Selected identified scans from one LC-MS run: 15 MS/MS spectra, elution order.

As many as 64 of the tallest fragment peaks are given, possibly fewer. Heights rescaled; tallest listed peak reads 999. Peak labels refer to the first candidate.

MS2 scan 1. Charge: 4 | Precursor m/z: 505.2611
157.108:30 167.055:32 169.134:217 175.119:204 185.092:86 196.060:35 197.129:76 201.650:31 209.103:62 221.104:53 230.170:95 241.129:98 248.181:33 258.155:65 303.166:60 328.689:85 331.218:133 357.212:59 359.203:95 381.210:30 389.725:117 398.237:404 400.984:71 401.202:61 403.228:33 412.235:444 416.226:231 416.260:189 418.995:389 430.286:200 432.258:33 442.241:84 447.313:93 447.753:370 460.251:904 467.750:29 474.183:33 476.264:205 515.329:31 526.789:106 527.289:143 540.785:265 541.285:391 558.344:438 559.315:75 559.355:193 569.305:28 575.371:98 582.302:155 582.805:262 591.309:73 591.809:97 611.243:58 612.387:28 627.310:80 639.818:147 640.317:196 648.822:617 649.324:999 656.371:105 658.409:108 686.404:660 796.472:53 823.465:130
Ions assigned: 175.119 = y1, 331.218 = b1, 430.286 = b2, 558.344 = b3, 686.404 = b4, 823.465 = b5, 412.235 = b5(2+), 447.753 = b6(2+), 476.264 = b7(2+), 540.785 = b8(2+), 591.309 = b9(2+), 648.822 = b10(2+), 157.108 = y1-H2O, 258.155 = y2-CH4SO, 359.203 = y3-CH4SO, 460.251 = y4-CH4SO, 559.315 = y5-CH4SO, 656.371 = y6-CH4SO, 403.228 = b5-H2O(2+), 467.750 = b7-NH3(2+), 582.302 = b9-H2O(2+), 639.818 = b10-H2O(2+), 658.409 = a4, 169.134 = internal-PV-CO, 197.129 = internal-PV, 209.103 = internal-HA, 230.170 = tag ion, 541.285 = b8(2+)+i, 582.805 = b9-H2O(2+)+i, 591.809 = b9(2+)+i, 640.317 = b10-H2O(2+)+i, 649.324 = b10(2+)+i
What it could be: {"[+229.1629]-TVQQHAGETDPVTTM[+15.9949]R picked at isotope +2": "probable", "[+229.1629]-TVQQHAGETDP[+15.9949]VTTMR picked at isotope +2": "unlikely"}
The doubt is over which residue is modified.
Mods: a TMT 6/10/11-plex tag on the N-terminus and oxidation on M15
Calculated monoisotopic mass: 2014.9945 Da
Protein: Hydroxyacylglutathione hydrolase, mitochondrial (HAGH, Q16775)
Location: 279-294
Species: Homo sapiens
Order taken from the database: P11-M15

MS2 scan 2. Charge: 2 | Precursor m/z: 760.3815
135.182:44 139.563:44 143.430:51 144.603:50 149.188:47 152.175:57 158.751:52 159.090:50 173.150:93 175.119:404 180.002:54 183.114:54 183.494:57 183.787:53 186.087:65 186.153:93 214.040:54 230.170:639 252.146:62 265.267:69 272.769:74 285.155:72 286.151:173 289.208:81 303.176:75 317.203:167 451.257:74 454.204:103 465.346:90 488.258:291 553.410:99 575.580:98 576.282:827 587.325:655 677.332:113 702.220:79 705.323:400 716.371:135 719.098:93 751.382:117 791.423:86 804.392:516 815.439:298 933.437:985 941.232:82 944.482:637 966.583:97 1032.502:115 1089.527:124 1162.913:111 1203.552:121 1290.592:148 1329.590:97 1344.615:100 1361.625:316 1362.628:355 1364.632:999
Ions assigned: 175.119 = y1, 303.176 = y2, 488.258 = y4, 587.325 = y5, 716.371 = y6, 815.439 = y7, 944.482 = y8, 1203.552 = y11, 317.203 = b1, 576.282 = b4, 705.323 = b5, 804.392 = b6, 933.437 = b7, 1032.502 = b8, 1089.527 = b9, 286.151 = y2-NH3, 289.208 = a1, 677.332 = a5, 751.382 = prec-H2O(2+), 186.087 = internal-GQ, 285.155 = internal-VGQ, 230.170 = tag ion
What it could be: {"[+229.1629]-SGSDEVQ[+0.9840]VGQQR": "confident"}
Mods: a TMT 6/10/11-plex tag on the N-terminus and deamidation on Q7
Calculated monoisotopic mass: 1518.7477 Da
Protein: Complement C3 (C3, P01024)
Location: 1571-1582
Species: Homo sapiens
Order taken from the database: G2-D4

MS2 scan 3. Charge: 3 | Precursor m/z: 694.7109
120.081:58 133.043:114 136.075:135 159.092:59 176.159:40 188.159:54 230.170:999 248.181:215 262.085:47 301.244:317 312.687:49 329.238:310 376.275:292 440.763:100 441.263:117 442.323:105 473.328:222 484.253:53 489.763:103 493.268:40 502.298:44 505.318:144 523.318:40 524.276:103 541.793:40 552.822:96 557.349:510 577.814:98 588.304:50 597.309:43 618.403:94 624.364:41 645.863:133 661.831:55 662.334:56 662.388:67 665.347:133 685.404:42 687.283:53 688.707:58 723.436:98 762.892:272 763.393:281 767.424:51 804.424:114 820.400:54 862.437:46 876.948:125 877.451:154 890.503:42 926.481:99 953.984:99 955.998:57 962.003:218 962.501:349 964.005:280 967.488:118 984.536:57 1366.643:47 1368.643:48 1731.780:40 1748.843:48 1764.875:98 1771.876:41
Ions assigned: 376.275 = y1, 505.318 = y2, 665.347 = y3, 577.814 = y7(2+), 762.892 = y10(2+), 820.400 = y11(2+), 876.948 = y12(2+), 329.238 = b1, 442.323 = b2, 557.349 = b3, 685.404 = b4, 984.536 = b7, 804.424 = y4-NH3, 301.244 = a1, 688.707 = prec-NH3(3+), 133.043 = immonium C(cam), 136.075 = immonium Y, 230.170 = tag ion, 763.393 = y10(2+)+i, 877.451 = y12(2+)+i
What it could be: {"[+229.1629]-VIDQQNGLYRC[+57.0215]EK[+229.1629] picked at isotope +1": "confident"}
Mods: a TMT 6/10/11-plex tag on the N-terminus, carbamidomethylation on C11 and a TMT 6/10/11-plex tag on K13
Calculated monoisotopic mass: 2080.1141 Da
Protein: Replication protein A 70 kDa DNA-binding subunit (RPA1, P27694)
Location: 490-502
Species: Homo sapiens
Order taken from the database: Q5-N6, L8-R10

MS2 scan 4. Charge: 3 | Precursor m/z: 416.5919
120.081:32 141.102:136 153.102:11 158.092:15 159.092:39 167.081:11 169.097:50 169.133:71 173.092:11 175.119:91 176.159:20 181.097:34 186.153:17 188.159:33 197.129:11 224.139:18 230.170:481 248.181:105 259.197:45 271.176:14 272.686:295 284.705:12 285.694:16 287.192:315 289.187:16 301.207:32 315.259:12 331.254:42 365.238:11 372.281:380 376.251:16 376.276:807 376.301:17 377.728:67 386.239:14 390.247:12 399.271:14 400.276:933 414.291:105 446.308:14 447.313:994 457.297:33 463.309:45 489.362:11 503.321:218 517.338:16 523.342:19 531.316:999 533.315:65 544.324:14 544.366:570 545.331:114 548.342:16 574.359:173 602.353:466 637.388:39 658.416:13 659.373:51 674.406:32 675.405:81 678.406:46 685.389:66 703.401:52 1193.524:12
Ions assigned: 376.276 = y1, 447.313 = y2, 544.366 = y3, 272.686 = y3(2+), 287.192 = b1, 400.276 = b2, 531.316 = b3, 602.353 = b4, 703.401 = b5, 685.389 = b5-H2O, 259.197 = a1, 372.281 = a2, 503.321 = a3, 574.359 = a4, 675.405 = a5, 141.102 = internal-PA-CO, 169.097 = internal-PA, 173.092 = internal-AT, 230.170 = tag ion
What it could be: {"[+229.1629]-GLMATPAK[+229.1629] picked at isotope +1": "confident"}
Mods: a TMT 6/10/11-plex tag on the N-terminus and a TMT 6/10/11-plex tag on K8
Calculated monoisotopic mass: 1245.7521 Da
Order taken from the database: none

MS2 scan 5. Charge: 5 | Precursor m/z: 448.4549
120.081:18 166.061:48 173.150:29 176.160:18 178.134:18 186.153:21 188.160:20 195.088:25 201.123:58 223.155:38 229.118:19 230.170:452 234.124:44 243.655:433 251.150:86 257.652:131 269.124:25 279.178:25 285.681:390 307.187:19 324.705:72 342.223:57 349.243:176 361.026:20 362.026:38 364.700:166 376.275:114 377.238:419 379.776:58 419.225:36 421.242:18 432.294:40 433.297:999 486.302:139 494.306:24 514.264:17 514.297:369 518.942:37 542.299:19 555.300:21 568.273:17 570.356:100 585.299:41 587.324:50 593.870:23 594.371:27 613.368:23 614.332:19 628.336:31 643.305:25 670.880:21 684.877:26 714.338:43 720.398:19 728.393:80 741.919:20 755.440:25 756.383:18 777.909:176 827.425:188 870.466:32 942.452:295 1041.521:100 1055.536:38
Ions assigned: 376.275 = y1, 433.297 = y2, 570.356 = y3, 285.681 = y3(2+), 342.223 = y4(2+), 542.299 = y12(3+), 377.238 = b1, 514.297 = b2, 257.652 = b2(2+), 613.368 = b3, 307.187 = b3(2+), 728.393 = b4, 364.700 = b4(2+), 421.242 = b5(2+), 628.336 = b8(2+), 419.225 = b8(3+), 684.877 = b9(2+), 720.398 = b10(2+), 777.909 = b11(2+), 518.942 = b11(3+), 555.300 = b7-NH3(2+), 349.243 = a1, 486.302 = a2, 195.088 = internal-HG, 201.123 = internal-DL-CO, 223.155 = internal-LH-CO, 229.118 = internal-DL, 251.150 = internal-LH, 514.264 = internal-DLER, 120.081 = immonium F, 230.170 = tag ion
What it could be: {"[+229.1629]-FHVDLERELADLHGK[+229.1629] picked at isotope +1": "confident"}
Mods: a TMT 6/10/11-plex tag on the N-terminus and a TMT 6/10/11-plex tag on K15
Calculated monoisotopic mass: 2236.2370 Da
Protein: 5-aminolevulinate synthase, non-specific, mitochondrial (ALAS1, P13196)
Location: 289-303
Species: Homo sapiens
Order taken from the database: E6-E8

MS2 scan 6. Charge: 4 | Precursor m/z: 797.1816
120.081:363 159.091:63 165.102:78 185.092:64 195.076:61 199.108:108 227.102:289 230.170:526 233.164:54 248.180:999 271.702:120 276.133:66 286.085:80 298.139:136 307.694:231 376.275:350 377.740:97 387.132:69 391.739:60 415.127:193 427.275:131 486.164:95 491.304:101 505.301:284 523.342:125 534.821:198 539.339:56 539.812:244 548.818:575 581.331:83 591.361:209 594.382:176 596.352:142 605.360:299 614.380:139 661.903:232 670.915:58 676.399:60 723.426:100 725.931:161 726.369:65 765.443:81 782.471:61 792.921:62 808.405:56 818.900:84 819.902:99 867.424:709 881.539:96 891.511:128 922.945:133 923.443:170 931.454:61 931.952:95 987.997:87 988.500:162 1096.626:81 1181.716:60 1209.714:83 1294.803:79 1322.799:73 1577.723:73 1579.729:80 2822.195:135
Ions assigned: 376.275 = y1, 523.342 = y2, 594.382 = y3, 723.426 = y4, 891.511 = y6, 581.331 = y8(2+), 818.900 = y12(2+), 867.424 = y13(2+), 931.454 = y14(2+), 987.997 = y15(2+), 614.380 = b3, 307.694 = b3(2+), 782.471 = b5, 391.739 = b5(2+), 881.539 = b6, 505.301 = b7(2+), 1096.626 = b8, 548.818 = b8(2+), 1209.714 = b9, 605.360 = b9(2+), 1322.799 = b10, 661.903 = b10(2+), 725.931 = b11(2+), 922.945 = y14-NH3(2+), 765.443 = b5-NH3, 539.812 = b8-H2O(2+), 596.352 = b9-H2O(2+), 1181.716 = a9, 1294.803 = a10, 298.139 = internal-PAE, 120.081 = immonium F, 230.170 = tag ion, 923.443 = y14-NH3(2+)+i, 931.952 = y14(2+)+i, 988.500 = y15(2+)+i
What it could be: {"[+229.1629]-LRDPAVQSLLQPGEC[+57.0215]ERNPAEAFK[+229.1629] picked at isotope +2": "confident"}
Mods: a TMT 6/10/11-plex tag on the N-terminus, carbamidomethylation on C15 and a TMT 6/10/11-plex tag on K24
Calculated monoisotopic mass: 3182.6912 Da
Protein: Ankyrin repeat domain-containing protein 50 (ANKRD50, Q9ULJ7)
Location: 147-170
Species: Homo sapiens
Order taken from the database: L1-D3, P4-A5, G13-E16, R17-N18, P19-A20

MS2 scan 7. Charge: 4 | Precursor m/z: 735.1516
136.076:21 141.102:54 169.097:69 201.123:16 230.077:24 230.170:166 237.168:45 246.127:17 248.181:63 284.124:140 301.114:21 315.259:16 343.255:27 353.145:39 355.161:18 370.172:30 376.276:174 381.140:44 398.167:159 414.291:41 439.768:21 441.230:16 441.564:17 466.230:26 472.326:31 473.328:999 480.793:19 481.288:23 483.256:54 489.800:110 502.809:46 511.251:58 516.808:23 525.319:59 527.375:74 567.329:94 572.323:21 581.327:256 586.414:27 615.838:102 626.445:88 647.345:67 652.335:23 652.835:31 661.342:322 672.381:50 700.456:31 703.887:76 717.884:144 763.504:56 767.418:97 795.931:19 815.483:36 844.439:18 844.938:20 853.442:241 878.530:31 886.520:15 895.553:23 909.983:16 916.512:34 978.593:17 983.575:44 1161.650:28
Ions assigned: 376.276 = y1, 473.328 = y2, 237.168 = y2(2+), 586.414 = y3, 700.456 = y4, 815.483 = y5, 886.520 = y6, 983.575 = y7, 343.255 = b1, 414.291 = b2, 527.375 = b3, 626.445 = b4, 763.504 = b5, 878.530 = b6, 439.768 = b6(2+), 1161.650 = b9-CH4SO, 315.259 = a1, 284.124 = internal-PAD, 301.114 = internal-ADN, 355.161 = internal-APAD, 398.167 = internal-PADN, 511.251 = internal-PADNI, 230.170 = tag ion
What it could be: {"[+229.1629]-LALVHDM[+15.9949]AEC[+57.0215]IVGDIAPADNIPK[+229.1629] picked at isotope +1": "probable"}
Mods: a TMT 6/10/11-plex tag on the N-terminus, oxidation on M7, carbamidomethylation on C10 and a TMT 6/10/11-plex tag on K23
Calculated monoisotopic mass: 2935.5553 Da
Protein: 5'-deoxynucleotidase HDDC2 (HDDC2, Q7Z4H3)
Location: 73-95
Species: Homo sapiens
Order taken from the database: M7-A16

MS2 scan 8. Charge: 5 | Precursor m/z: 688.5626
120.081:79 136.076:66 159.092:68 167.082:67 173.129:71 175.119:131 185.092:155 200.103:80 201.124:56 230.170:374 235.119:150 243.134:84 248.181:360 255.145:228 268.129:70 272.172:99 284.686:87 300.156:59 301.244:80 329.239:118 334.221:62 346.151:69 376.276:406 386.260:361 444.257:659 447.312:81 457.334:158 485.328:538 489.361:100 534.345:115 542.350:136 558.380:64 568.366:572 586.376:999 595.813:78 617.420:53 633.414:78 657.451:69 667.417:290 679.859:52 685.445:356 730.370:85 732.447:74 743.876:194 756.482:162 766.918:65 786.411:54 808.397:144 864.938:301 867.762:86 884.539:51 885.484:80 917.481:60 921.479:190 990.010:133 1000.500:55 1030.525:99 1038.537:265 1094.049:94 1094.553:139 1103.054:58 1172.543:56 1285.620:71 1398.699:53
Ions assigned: 175.119 = y1, 272.172 = y2, 444.257 = y4, 786.411 = y7, 885.484 = y8, 1000.500 = y9, 743.876 = y13(2+), 808.397 = y14(2+), 864.938 = y15(2+), 921.479 = y16(2+), 990.010 = y17(2+), 1038.537 = y18(2+), 1103.054 = y19(2+), 329.239 = b1, 386.260 = b2, 485.328 = b3, 586.376 = b4, 685.445 = b5, 756.482 = b6, 884.539 = b7, 255.145 = y2-NH3, 1094.049 = y19-H2O(2+), 1094.553 = y19-NH3(2+), 568.366 = b4-H2O, 301.244 = a1, 457.334 = a3, 558.380 = a4, 657.451 = a5, 173.129 = internal-VT-CO, 200.103 = internal-AQ, 201.124 = internal-VT, 235.119 = internal-PH, 243.134 = internal-LE, 230.170 = tag ion
What it could be: {"[+229.1629]-VGVTVAQTTM[+15.9949]EPHLLEAC[+57.0215]VRDVLNDTAPR picked at isotope +1": "confident"}
Mods: a TMT 6/10/11-plex tag on the N-terminus, oxidation on M10 and carbamidomethylation on C18
Calculated monoisotopic mass: 3436.7646 Da
Protein: Glutamine--tRNA ligase (QARS1, P47897)
Location: 539-567
Species: Homo sapiens
Order taken from the database: T8-M10, A17-R20, L23-D25, T26-A27

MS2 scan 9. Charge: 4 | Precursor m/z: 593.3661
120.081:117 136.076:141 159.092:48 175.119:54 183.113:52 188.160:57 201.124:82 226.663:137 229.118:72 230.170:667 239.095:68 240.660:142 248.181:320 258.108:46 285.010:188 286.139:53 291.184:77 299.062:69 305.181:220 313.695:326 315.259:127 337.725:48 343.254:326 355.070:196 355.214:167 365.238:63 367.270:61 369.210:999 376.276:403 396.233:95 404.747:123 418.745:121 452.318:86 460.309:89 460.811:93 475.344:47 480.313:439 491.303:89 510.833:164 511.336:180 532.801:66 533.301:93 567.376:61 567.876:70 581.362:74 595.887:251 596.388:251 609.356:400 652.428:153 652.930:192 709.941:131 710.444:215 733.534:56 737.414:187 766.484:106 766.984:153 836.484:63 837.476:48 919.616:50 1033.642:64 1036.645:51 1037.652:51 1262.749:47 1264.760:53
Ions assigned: 376.276 = y1, 733.534 = y2, 367.270 = y2(2+), 919.616 = y3, 460.309 = y3(2+), 510.833 = y4(2+), 567.376 = y5(2+), 595.887 = y6(2+), 652.428 = y7(2+), 709.941 = y8(2+), 766.484 = y9(2+), 343.254 = b1, 480.313 = b2, 240.660 = b2(2+), 609.356 = b3, 305.181 = b3(2+), 737.414 = b4, 369.210 = b4(2+), 836.484 = b5, 418.745 = b5(2+), 532.801 = b7(2+), 315.259 = a1, 452.318 = a2, 581.362 = a3, 201.124 = internal-LD-CO, 229.118 = internal-LD, 258.108 = internal-EQ, 286.139 = internal-DLG, 159.092 = immonium W, 230.170 = tag ion, 460.811 = y3(2+)+i, 511.336 = y4(2+)+i, 533.301 = b7(2+)+i, 567.876 = y5(2+)+i, 596.388 = y6(2+)+i, 652.930 = y7(2+)+i, 710.444 = y8(2+)+i, 766.984 = y9(2+)+i
What it could be: {"[+229.1629]-LHEQVLDLGLTWK[+229.1629]K[+229.1629] picked at isotope +3": "confident"}
Mods: a TMT 6/10/11-plex tag on the N-terminus, a TMT 6/10/11-plex tag on K13 and a TMT 6/10/11-plex tag on K14
Calculated monoisotopic mass: 2366.4294 Da
Protein: Activating signal cointegrator 1 complex subunit 3 (ASCC3, Q8N3C0)
Location: 36-49
Species: Homo sapiens
Order taken from the database: none

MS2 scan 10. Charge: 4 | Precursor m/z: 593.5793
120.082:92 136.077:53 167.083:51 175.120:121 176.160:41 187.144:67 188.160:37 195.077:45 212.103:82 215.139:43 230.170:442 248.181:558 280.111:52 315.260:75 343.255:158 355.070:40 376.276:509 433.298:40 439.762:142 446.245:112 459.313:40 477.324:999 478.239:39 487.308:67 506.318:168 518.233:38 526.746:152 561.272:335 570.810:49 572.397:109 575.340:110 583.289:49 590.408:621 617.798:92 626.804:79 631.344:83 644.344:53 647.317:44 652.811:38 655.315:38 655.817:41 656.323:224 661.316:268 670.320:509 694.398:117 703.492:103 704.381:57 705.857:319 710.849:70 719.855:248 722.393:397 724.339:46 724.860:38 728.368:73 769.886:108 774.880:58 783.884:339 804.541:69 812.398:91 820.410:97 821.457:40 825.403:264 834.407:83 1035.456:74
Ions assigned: 376.276 = y1, 477.324 = y2, 590.408 = y3, 703.492 = y4, 804.541 = y5, 446.245 = b2, 561.272 = b3, 724.339 = b4, 526.746 = b7(2+), 583.289 = b8(2+), 626.804 = b9(2+), 670.320 = b10(2+), 719.855 = b11(2+), 783.884 = b12(2+), 834.407 = b13(2+), 459.313 = y2-H2O, 572.397 = y3-H2O, 1035.456 = b7-NH3, 518.233 = b7-NH3(2+), 617.798 = b9-H2O(2+), 661.316 = b10-H2O(2+), 710.849 = b11-H2O(2+), 774.880 = b12-H2O(2+), 825.403 = b13-H2O(2+), 187.144 = internal-TL-CO, 215.139 = internal-TL, 136.077 = immonium Y, 230.170 = tag ion
What it could be: {"[+229.1629]-TDDYGRDLSSVQTLLTK[+229.1629] picked at isotope +1": "confident"}
Mods: a TMT 6/10/11-plex tag on the N-terminus and a TMT 6/10/11-plex tag on K17
Calculated monoisotopic mass: 2369.2844 Da
Protein: Spectrin alpha chain, non-erythrocytic 1 (SPTAN1, Q13813)
Location: 2001-2017
Species: Homo sapiens
Order taken from the database: T1-D2, G5-D7

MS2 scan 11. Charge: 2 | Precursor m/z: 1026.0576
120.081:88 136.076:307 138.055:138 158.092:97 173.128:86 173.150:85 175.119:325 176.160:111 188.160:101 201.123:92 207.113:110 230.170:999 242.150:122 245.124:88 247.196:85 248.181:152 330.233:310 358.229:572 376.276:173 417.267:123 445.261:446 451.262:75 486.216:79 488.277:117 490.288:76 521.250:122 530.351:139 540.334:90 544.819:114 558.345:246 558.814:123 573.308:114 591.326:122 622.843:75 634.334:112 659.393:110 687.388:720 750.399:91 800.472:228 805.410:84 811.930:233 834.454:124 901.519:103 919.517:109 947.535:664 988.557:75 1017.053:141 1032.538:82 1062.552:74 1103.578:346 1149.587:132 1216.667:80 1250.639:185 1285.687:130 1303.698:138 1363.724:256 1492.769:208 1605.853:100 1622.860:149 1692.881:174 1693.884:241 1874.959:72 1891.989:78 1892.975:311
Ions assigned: 175.119 = y1, 521.250 = y4, 634.334 = y5, 834.454 = y7, 947.535 = y8, 1062.552 = y9, 1149.587 = y10, 1250.639 = y11, 1363.724 = y12, 1492.769 = y13, 1605.853 = y14, 1692.881 = y15, 358.229 = b1, 445.261 = b2, 558.345 = b3, 687.388 = b4, 800.472 = b5, 901.519 = b6, 988.557 = b7, 1103.578 = b8, 1216.667 = b9, 1303.698 = b10, 158.092 = y1-NH3, 245.124 = y2-NH3, 540.334 = b3-H2O, 1285.687 = b10-H2O, 330.233 = a1, 417.267 = a2, 530.351 = a3, 659.393 = a4, 173.128 = internal-SL-CO, 201.123 = internal-SL, 242.150 = internal-LQ, 230.170 = tag ion, 1693.884 = y15+i
What it could be: {"[+229.1629]-QSLELTSDLSILQMSR picked at isotope +1": "confident"}
Mods: a TMT 6/10/11-plex tag on the N-terminus
Calculated monoisotopic mass: 2049.0979 Da
Protein: Sarcolemmal membrane-associated protein (SLMAP, Q14BN4)
Location: 700-715
Species: Homo sapiens
Order taken from the database: Q13-S15

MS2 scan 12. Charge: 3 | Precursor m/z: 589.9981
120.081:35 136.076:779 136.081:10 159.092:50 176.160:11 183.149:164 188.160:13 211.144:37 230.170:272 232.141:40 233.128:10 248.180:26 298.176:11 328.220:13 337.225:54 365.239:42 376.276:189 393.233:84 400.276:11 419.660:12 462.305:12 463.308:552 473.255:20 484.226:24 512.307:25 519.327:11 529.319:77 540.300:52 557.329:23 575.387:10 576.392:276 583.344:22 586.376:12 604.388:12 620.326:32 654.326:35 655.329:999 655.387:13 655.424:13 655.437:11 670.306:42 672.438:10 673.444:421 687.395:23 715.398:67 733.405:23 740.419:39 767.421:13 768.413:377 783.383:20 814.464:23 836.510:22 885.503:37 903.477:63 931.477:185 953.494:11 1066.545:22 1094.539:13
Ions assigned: 376.276 = y1, 463.308 = y2, 576.392 = y3, 673.444 = y4, 337.225 = y4(2+), 836.510 = y5, 393.233 = b1, 540.300 = b2, 655.329 = b3, 768.413 = b4, 931.477 = b5, 1094.539 = b6, 655.437 = y4-H2O, 328.220 = y4-H2O(2+), 365.239 = a1, 512.307 = a2, 740.419 = a4, 903.477 = a5, 1066.545 = a6, 183.149 = internal-PL-CO, 211.144 = internal-PL, 298.176 = internal-PLS, 120.081 = immonium F, 136.076 = immonium Y, 230.170 = tag ion
What it could be: {"[+229.1629]-YFDIYYPLSK[+229.1629] picked at isotope +1": "confident"}
Mods: a TMT 6/10/11-plex tag on the N-terminus and a TMT 6/10/11-plex tag on K10
Calculated monoisotopic mass: 1765.9697 Da
Protein: Endoplasmic reticulum aminopeptidase 2 (ERAP2, Q6P179)
Location: 313-322
Species: Homo sapiens
Order taken from the database: none

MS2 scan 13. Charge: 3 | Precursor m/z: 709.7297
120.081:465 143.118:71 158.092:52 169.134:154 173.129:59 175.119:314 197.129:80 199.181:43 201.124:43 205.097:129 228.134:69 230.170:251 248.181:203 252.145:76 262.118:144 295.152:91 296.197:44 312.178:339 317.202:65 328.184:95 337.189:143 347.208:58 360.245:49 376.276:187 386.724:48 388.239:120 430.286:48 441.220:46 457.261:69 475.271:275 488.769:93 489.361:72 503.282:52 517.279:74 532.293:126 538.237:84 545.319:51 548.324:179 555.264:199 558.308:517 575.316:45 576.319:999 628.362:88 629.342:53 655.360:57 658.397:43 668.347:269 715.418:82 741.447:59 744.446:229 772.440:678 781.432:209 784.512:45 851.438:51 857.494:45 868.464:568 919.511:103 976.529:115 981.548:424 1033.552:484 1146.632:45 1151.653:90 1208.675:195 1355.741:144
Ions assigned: 175.119 = y1, 312.178 = y2, 441.220 = y3, 555.264 = y4, 668.347 = y5, 781.432 = y6, 868.464 = y7, 981.548 = y8, 1151.653 = y10, 1208.675 = y11, 1355.741 = y12, 317.202 = b1, 388.239 = b2, 475.271 = b3, 576.319 = b4, 772.440 = b6, 919.511 = b7, 976.529 = b8, 1033.552 = b9, 1146.632 = b10, 158.092 = y1-NH3, 295.152 = y2-NH3, 538.237 = y4-NH3, 851.438 = y7-NH3, 457.261 = b3-H2O, 558.308 = b4-H2O, 655.360 = b5-H2O, 360.245 = a2, 548.324 = a4, 744.446 = a6, 169.134 = internal-PV-CO, 173.129 = internal-LS-CO, 197.129 = internal-PV, 201.124 = internal-LS, 205.097 = internal-FG, 228.134 = internal-IN, 262.118 = internal-FGG, 120.081 = immonium F, 230.170 = tag ion
What it could be: {"[+229.1629]-SASTPVFGGILSLINEHR": "confident"}
Mods: a TMT 6/10/11-plex tag on the N-terminus
Calculated monoisotopic mass: 2126.1687 Da
Protein: Tripeptidyl-peptidase 1 (TPP1, O14773)
Location: 475-492
Species: Homo sapiens
Order taken from the database: P5-V6

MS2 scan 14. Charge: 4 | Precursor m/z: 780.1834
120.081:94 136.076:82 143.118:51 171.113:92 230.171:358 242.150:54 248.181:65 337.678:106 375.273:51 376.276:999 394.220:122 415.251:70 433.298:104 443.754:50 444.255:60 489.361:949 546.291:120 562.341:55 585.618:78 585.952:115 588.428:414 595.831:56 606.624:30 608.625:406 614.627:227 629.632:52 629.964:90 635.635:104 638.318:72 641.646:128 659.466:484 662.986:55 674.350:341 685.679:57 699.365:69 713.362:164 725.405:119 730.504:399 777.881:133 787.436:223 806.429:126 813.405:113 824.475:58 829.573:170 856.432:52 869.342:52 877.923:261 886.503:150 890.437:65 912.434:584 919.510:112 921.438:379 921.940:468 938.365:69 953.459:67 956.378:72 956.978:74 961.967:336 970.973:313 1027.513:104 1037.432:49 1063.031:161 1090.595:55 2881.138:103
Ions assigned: 376.276 = y1, 489.361 = y2, 588.428 = y3, 659.466 = y4, 730.504 = y5, 829.573 = y6, 415.251 = b2, 546.291 = b3, 674.350 = b4, 787.436 = b5, 886.503 = b6, 1090.595 = b8, 143.118 = internal-AV-CO, 171.113 = internal-AV, 242.150 = internal-QI, 120.081 = immonium F, 230.171 = tag ion
What it could be: {"[+229.1629]-NAMQIVGFM[+15.9949]DHEAESVLAVVAAVLK[+229.1629] picked at isotope +1": "probable"}
Mods: a TMT 6/10/11-plex tag on the N-terminus, oxidation on M9 and a TMT 6/10/11-plex tag on K25
Calculated monoisotopic mass: 3115.6816 Da
Protein: Unconventional myosin-Ib (MYO1B, O43795)
Location: 256-280
Species: Homo sapiens
Order taken from the database: N1-A2, G7-F8, M9-V19

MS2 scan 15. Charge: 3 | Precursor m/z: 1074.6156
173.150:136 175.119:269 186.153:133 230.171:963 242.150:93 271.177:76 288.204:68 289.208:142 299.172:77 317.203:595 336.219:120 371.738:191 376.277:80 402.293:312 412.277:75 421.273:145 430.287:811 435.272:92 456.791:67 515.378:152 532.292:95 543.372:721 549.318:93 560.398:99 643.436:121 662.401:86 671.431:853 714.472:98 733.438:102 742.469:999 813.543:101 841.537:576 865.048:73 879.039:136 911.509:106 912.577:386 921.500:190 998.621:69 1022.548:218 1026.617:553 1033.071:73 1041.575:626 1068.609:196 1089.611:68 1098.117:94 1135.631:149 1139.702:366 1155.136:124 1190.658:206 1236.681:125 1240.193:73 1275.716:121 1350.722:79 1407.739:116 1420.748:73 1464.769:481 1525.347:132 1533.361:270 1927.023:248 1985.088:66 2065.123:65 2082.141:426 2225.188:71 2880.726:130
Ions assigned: 175.119 = y1, 288.204 = y2, 435.272 = y3, 549.318 = y4, 662.401 = y5, 733.438 = y6, 921.500 = y8, 1022.548 = y9, 1135.631 = y10, 1236.681 = y11, 1350.722 = y12, 1407.739 = y13, 1464.769 = y14, 911.509 = y15(2+), 1985.088 = y16, 2082.141 = y17, 1041.575 = y17(2+), 1098.117 = y18(2+), 1155.136 = y19(2+), 1190.658 = y20(2+), 1240.193 = y21(2+), 1275.716 = y22(2+), 317.203 = b1, 430.287 = b2, 543.372 = b3, 671.431 = b4, 742.469 = b5, 841.537 = b6, 912.577 = b7, 1026.617 = b8, 1139.702 = b9, 879.039 = b12(2+), 271.177 = y2-NH3, 532.292 = y4-NH3, 2065.123 = y17-NH3, 1033.071 = y17-NH3(2+), 1089.611 = y18-NH3(2+), 412.277 = b2-H2O, 289.208 = a1, 402.293 = a2, 515.378 = a3, 643.436 = a4, 714.472 = a5, 813.543 = a6, 998.621 = a8, 1068.609 = prec-NH3(3+), 242.150 = internal-LQ, 299.172 = internal-QAV, 230.171 = tag ion
What it could be: {"[+229.1629]-SLLQAVANLPYK[+229.1629]GGNTLTGMALNFIR picked at isotope +1": "confident"}
Mods: a TMT 6/10/11-plex tag on the N-terminus and a TMT 6/10/11-plex tag on K12
Calculated monoisotopic mass: 3219.8208 Da
Protein: Collagen alpha-1(XII) chain (COL12A1, Q99715)
Location: 1261-1286
Species: Homo sapiens
Order taken from the database: G19-M20

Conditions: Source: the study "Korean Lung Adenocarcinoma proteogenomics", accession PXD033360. The sample comes from Homo sapiens. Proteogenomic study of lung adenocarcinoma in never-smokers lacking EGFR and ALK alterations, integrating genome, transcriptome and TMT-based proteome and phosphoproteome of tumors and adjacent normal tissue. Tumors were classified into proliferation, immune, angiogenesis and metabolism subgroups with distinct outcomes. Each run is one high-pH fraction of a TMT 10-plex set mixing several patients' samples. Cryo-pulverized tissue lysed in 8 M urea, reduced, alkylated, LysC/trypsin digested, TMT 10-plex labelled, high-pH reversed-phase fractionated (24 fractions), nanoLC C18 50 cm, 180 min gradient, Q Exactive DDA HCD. Conditions of this sample: material: lung tissue; clinical group: never-smoker lung adenocarcinoma without EGFR or ALK alteration; extract: tryptic peptides, high-pH reversed-phase fraction, global proteome; fraction: 21. Enzyme: trypsin. The fragmentation method was HCD, and the measurements were made on Q Exactive.